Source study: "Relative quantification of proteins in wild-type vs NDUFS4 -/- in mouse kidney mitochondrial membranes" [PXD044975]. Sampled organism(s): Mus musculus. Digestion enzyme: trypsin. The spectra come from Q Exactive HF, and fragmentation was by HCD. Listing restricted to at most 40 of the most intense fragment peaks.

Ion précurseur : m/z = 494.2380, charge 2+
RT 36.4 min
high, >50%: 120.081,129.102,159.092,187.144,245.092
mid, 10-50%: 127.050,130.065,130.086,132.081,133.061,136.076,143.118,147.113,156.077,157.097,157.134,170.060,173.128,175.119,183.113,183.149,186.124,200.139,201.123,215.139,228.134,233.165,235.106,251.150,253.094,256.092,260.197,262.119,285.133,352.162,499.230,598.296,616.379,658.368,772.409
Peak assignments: {"y2": 262.119, "b3": 352.162, "b4": 499.230, "b5": 598.296, "imm(F)": 120.081, "imm(W)": 159.092}
Assignment: VDHFVQWG
Estimated confidence: 0.60
Also possible: something else - 0.40
Observed mass: 986.461 Da